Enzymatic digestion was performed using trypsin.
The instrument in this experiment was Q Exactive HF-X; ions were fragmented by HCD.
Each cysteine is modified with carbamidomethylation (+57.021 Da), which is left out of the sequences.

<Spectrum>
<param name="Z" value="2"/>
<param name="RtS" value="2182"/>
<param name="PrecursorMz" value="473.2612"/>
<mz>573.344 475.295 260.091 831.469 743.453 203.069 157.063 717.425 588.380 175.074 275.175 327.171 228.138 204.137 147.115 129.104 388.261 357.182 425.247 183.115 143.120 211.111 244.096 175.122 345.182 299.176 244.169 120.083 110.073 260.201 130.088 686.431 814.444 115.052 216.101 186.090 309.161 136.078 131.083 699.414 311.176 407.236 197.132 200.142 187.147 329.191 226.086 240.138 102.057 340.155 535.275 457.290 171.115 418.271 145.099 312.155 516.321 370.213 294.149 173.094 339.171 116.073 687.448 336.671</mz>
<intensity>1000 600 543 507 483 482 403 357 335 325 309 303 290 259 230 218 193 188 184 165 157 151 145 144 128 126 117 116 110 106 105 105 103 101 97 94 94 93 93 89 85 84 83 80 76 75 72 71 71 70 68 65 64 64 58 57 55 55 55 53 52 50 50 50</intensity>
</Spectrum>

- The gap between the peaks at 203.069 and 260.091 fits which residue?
  It works out to 57.022, which fits glycine (G) (residue mass 57.021).

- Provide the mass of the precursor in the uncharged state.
  944.508 Da = 2 × (m/z − 1.00728).

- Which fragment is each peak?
  147.115,y1 +K
204.137,y2 +G
275.175,y3 +A
388.261,y4 +L
516.321,y5 +Q
573.344,y6 +G
686.431,y7 +L
743.453,y8 +G
203.069,b2 +SD
260.091,b3 +G
129.104,y1-H2O
130.088,y1-NH3
175.074,a2
228.138,GLG internal
299.176,LGQ internal
370.213,GQLA internal

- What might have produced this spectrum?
  SDGLGQLAGK
How sure: 0.99
Other contenders: none close